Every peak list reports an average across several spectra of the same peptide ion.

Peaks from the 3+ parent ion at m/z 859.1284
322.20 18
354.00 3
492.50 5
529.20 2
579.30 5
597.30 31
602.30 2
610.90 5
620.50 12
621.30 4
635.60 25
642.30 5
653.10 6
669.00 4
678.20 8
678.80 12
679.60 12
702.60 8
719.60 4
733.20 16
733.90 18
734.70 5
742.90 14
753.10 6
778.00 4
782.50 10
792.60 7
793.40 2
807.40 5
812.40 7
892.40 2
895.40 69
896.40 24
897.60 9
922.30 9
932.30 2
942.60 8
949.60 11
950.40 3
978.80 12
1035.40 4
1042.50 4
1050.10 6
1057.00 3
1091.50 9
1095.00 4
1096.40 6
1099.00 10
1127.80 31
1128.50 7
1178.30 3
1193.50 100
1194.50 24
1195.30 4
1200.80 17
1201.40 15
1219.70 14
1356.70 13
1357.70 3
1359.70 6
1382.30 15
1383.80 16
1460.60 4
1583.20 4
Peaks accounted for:
322.20 → y2
492.50 → y4
620.50 → y5
733.20 → y6
949.60 → y8
1096.40 → y9
1193.50 → y10
597.30 → y10^2+
1356.70 → y11
678.80 → y11^2+
742.90 → y12^2+
792.60 → y13^2+
782.50 → b7
895.40 → b8
1091.50 → b10
1219.70 → b11
922.30 → b16^2+
978.80 → b17^2+
1042.50 → b18^2+
1127.80 → b20^2+
1201.40 → b21^2+
602.30 → y5-H2O
733.90 → y12-H2O^2+
896.40 → b8 iso1
950.40 → y8 iso1
1194.50 → y10 iso1
1357.70 → y11 iso1
Proposed peptide: FGHIVDLIPVQYPFSEIQAVFR - confident
Elemental formula: C124H183N29O31 | Calculated monoisotopic mass: 2574.3635 Da | Intensity explained: 67% | Cleavages seen: 13 of 21 | Source protein: Glutathione hydrolase proenzyme 1 (ggt1, Q9US04) | Residues: 589-610 | Organism: Schizosaccharomyces pombe | Order not fixed by the main ion series: F1-L7, S15-E16, A19-V20

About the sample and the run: Derived from Schizosaccharomyces pombe. The data were collected using CID fragmentation. Fragment tolerance: 0.5 m/z.